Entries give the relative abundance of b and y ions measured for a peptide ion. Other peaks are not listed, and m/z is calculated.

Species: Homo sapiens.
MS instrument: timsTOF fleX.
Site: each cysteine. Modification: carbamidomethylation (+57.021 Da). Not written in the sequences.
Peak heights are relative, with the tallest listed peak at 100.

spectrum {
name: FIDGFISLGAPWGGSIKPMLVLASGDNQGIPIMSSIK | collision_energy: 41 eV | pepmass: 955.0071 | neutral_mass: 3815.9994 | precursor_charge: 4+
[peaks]
* 261.16 10.4 b2
* 347.23 10.0 y3
* 376.19 6.3 b3
* 388.22 11.1 y7++
* 433.21 3.5 b4
* 434.26 8.0 y4
* 444.76 5.9 y8++
* 537.30 12.4 y10++
* 565.30 17.6 y5
* 580.28 10.0 b5
* 594.33 4.5 y11++
* 678.39 5.8 y6
* 680.35 7.6 y13++
* 693.36 17.6 b6
* 723.87 11.7 y14++
* 759.39 14.5 y15++
* 775.44 100.0 y7
* 780.39 10.0 b7
* 815.93 15.5 y16++
* 865.46 4.5 y17++
* 873.96 7.3 b17++
* 888.52 5.3 y8
* 893.48 3.7 b8
* 922.00 10.6 y18++
* 945.54 37.1 y9
* 950.50 14.5 b9
* 988.01 7.4 b19++
* 1021.54 11.9 b10
* 1036.05 5.4 y20++
* 1044.55 17.7 b20++
* 1073.60 7.9 y10
* 1094.09 14.9 b21++
* 1100.10 12.8 y21++
* 1150.63 13.3 b22++
* 1186.15 6.1 b23++
* 1187.65 7.1 y11
* 1228.67 10.4 y24++
* 1229.66 3.9 b24++
* 1258.17 3.4 b25++
* 1302.67 11.2 y12
* 1304.67 3.3 b12
* 1315.69 9.0 b26++
* 1359.69 6.4 y13
* 1361.69 6.0 b13
* 1372.71 6.3 b27++
* 1446.73 1.3 y14
* 1462.77 7.4 y29++
* 1465.25 8.5 b29++
* 1517.76 7.2 y15
* 1521.79 6.7 b30++
* 1618.83 5.1 b16
}

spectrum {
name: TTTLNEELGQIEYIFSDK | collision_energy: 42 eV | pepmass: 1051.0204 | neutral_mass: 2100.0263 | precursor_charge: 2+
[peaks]
* 496.24 44.5 y4
* 609.32 43.8 y5
* 772.39 50.7 y6
* 789.36 37.7 b7
* 901.43 28.8 y7
* 902.45 42.5 b8
* 1014.51 33.6 y8
* 1087.53 52.7 b10
* 1142.57 32.2 y9
* 1199.59 35.6 y10
* 1200.61 100.0 b11
* 1312.68 14.4 y11
* 1605.80 17.8 b14
* 1684.81 47.3 y14
}

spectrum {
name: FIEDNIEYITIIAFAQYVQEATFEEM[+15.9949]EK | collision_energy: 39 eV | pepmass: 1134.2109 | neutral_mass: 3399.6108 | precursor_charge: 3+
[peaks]
* 423.19 31.8 y3
* 552.23 100.0 y4
* 619.27 67.0 b5
* 629.27 41.3 y10++
* 678.80 53.6 y11++
* 681.28 46.4 y5
* 732.36 25.1 b6
* 760.33 6.1 y12++
* 828.34 45.2 y6
* 859.88 45.2 y14++
* 861.40 25.1 b7
* 929.39 43.6 y7
* 933.42 42.5 y15++
* 968.94 34.1 y16++
* 1000.43 34.6 y8
* 1024.46 22.9 b8
* 1025.48 42.5 y17++
* 1082.02 16.2 y18++
* 1129.47 26.2 y9
* 1132.54 29.6 y19++
* 1137.55 24.0 b9
* 1189.09 36.3 y20++
* 1257.53 24.0 y10
* 1335.14 35.2 y22++
* 1351.68 31.3 b11
* 1356.60 36.3 y11
* 1448.70 37.4 y24++
* 1464.76 14.0 b12
* 1647.72 39.1 y13
}

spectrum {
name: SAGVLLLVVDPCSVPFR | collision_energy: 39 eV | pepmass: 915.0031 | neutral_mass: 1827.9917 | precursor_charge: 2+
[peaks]
* 216.10 40.3 b3
* 315.17 29.5 b4
* 419.24 30.1 y3
* 428.25 71.6 b5
* 518.31 41.5 y4
* 541.33 57.4 b6
* 605.34 8.5 y5
* 654.42 48.3 b7
* 753.49 100.0 b8
* 765.37 25.6 y6
* 852.56 52.8 b9
* 862.42 68.2 y7
* 967.58 36.4 b10
* 977.45 55.7 y8
* 1076.52 50.0 y9
* 1175.59 29.5 y10
* 1288.67 11.9 y11
* 1401.76 28.4 y12
* 1410.77 18.8 b14
}